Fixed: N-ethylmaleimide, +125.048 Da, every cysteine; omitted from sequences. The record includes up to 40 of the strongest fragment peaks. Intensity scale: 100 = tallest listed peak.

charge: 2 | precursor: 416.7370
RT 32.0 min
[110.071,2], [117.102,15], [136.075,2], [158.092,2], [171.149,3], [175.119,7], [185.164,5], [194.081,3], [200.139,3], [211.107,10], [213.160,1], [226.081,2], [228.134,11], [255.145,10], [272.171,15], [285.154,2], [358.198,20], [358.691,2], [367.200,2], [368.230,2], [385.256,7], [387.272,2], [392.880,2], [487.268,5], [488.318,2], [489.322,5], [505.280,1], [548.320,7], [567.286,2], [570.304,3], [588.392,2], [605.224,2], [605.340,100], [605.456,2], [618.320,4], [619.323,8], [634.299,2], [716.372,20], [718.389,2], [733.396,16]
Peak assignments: 175.119 = y_1 +R | 272.171 = y_2 +P | 385.256 = y_3 +L | 548.320 = y_4 +Y | 605.340 = y_5 +G | 733.396 = y_6 +Q | 367.200 = y_6²⁺ | 228.134 = b_2 +VQ | 285.154 = b_3 +G | 158.092 = y_1-NH3 | 255.145 = y_2-NH3 | 368.230 = y_3-NH3 | 716.372 = y_6-NH3 | 358.691 = y_6-NH3²⁺ | 211.107 = b_2-NH3 | 200.139 = a_2 | 136.075 = immonium Y
Best candidate: VQGYLPR (high)
Mods: none | Elemental formula: C38H61N11O10 | Calculated mass: 831.4603 Da | Precursor error: -1.0 ppm | Explained intensity: 69% | Bonds covered: 6 of 6 | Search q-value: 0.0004 | Precursor neutral mass: 831.459 Da | Stretches of unproven order: none

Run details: Organisms in this study: Yarrowia lipolytica and Rhodotorula toruloides. The sample: strain: IFO0880; material: cells; method: label-free data-dependent acquisition, Orbitrap Fusion Lumos. Proteins were digested with trypsin. Fragmentation method: HCD.